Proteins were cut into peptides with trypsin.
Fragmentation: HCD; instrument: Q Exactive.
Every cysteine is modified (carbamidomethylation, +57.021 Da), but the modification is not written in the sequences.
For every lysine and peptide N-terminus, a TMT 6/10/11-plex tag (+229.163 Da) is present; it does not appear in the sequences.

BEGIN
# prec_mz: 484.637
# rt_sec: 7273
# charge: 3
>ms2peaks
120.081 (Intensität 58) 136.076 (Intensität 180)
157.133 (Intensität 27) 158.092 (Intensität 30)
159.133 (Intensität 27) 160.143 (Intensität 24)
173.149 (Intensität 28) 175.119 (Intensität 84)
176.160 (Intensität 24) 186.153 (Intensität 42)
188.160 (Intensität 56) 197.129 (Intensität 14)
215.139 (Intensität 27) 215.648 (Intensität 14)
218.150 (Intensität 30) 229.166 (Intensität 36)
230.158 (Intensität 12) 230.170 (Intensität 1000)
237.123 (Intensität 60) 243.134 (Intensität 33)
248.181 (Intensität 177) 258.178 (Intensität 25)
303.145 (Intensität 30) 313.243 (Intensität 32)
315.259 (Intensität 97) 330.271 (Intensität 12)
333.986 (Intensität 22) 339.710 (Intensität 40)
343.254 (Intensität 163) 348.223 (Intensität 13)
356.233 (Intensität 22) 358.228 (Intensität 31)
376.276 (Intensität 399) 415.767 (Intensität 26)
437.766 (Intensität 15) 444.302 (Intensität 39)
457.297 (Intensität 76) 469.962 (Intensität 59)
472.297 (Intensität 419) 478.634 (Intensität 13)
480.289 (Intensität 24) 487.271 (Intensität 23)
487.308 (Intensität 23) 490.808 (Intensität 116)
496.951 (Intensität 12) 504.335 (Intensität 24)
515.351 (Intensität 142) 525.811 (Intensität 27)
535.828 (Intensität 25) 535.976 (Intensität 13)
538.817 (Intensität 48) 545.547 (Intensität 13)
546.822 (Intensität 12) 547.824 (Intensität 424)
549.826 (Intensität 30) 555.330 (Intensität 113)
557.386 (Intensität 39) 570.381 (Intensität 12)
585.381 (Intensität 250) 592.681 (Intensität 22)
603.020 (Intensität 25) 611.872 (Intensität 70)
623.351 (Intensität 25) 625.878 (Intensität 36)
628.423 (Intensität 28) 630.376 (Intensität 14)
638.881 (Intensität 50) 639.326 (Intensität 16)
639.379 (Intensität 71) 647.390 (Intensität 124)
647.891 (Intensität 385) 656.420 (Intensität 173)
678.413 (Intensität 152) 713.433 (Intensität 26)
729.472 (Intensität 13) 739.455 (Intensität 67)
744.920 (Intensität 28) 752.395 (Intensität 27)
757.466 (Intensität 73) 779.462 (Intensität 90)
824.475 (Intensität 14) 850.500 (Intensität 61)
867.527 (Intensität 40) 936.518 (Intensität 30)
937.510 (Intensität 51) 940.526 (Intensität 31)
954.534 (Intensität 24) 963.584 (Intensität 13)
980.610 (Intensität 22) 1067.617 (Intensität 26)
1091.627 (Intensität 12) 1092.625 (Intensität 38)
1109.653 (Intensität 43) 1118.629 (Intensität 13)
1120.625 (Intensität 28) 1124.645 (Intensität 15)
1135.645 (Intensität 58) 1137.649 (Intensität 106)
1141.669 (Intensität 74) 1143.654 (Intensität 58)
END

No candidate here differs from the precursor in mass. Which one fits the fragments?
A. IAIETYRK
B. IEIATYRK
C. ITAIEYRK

Candidate B. For the b and y ions, the match counts are 8 for A, 13 for B and 10 for C.

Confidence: very high
Interpreted peaks: immonium Y at 136.076 | EI-CO internal at 215.139 | cleaved tag at 230.170 | EI internal at 243.134 | y2-NH3 2+ at 258.178 | a1 at 315.259 | y3-NH3 2+ at 339.710 | b1 at 343.254 | y3 2+ at 348.223 | y1 at 376.276 | a2 at 444.302 | b2 at 472.297 | p-H2O 3+ at 478.634 | y6 2+ at 490.808 | y2-NH3 at 515.351 | b7 2+ at 538.817 | y7 2+ at 555.330 | a3 at 557.386 | b3 at 585.381 | a4 at 628.423 | b4 at 656.420 | y3-NH3 at 678.413 | a5 at 729.472 | b5-H2O at 739.455 | b5 at 757.466 | y4-NH3 at 779.462 | y5-NH3 at 850.500 | y5 at 867.527 | y6-NH3 at 963.584 | y6 at 980.610 | y7-NH3 at 1092.625 | y7 at 1109.653